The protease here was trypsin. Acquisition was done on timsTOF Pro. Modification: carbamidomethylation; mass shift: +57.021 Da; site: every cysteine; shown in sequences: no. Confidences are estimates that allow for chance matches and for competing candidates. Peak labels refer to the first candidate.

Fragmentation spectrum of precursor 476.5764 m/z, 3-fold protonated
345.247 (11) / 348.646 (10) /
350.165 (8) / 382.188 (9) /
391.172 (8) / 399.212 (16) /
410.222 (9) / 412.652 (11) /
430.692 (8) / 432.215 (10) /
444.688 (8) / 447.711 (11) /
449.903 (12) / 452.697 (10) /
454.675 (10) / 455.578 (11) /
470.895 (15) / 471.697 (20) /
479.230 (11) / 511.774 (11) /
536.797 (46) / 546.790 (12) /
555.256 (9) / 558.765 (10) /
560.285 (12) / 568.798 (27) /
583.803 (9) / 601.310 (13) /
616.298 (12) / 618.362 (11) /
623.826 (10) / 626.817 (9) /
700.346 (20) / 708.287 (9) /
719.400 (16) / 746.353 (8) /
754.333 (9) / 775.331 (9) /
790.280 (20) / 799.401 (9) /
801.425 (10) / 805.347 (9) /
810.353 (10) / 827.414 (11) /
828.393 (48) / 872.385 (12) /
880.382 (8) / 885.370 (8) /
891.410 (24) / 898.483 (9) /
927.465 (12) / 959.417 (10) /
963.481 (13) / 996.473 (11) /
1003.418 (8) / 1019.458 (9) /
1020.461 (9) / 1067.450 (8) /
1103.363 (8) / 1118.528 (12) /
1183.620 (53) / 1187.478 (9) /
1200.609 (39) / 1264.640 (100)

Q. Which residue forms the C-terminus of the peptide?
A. Lysine [K].

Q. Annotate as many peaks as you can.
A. 345.247 = y3 +VVK, 618.362 = y5 +CI, 719.400 = y6 +T, 511.774 = y8(2+) +RM(ox), 568.798 = y9(2+) +N, 1264.640 = y10 +Q, 810.353 = b6, 536.797 = y9-64(2+), 560.285 = y9-17(2+), 623.826 = y10-18(2+), 746.353 = b6-64, 1019.458 = b8-64, 1118.528 = b9-64, 470.895 = precursor-17(3+), 1020.461 = b8-64 13C

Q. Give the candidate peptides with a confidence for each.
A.
1. YQNRM(ox)TCIVVK [very high]